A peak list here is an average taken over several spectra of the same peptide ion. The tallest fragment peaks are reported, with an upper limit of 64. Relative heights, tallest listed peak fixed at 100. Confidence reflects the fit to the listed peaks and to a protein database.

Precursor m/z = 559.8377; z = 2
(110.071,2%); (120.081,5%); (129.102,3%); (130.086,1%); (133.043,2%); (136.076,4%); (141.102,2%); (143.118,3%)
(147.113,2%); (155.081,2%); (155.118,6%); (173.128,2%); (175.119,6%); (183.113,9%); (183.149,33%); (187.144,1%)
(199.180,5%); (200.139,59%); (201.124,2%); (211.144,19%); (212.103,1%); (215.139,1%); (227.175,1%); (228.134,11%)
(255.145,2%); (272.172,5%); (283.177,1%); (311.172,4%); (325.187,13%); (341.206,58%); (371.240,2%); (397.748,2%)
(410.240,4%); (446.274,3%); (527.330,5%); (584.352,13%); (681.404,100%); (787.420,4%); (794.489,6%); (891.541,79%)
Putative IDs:
* NLPLPGGVVPR (confidence 0.99)
Modified residues: none
Formula: C51H87N15O13
Theoretical neutral mass: 1117.6608 Da
Matched intensity: 88%
Bonds covered: 8 of 10
Taxon: Homo sapiens
Peaks accounted for: 155.081 [int PG], 175.119 [y1], 183.149 [int LP-CO], 200.139 [a2], 211.144 [int LP], 212.103 [int PGG], 228.134 [b2], 255.145 [y2-NH3], 272.172 [y2], 311.172 [int PGGV], 325.187 [b3], 341.206 [y7²⁺], 371.240 [y3], 397.748 [y8²⁺], 410.240 [int PGGVV], 446.274 [y9²⁺], 527.330 [y5], 584.352 [y6], 681.404 [y7], 794.489 [y8], 891.541 [y9]

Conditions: Biological source: Homo sapiens. Fragmentation | HCD.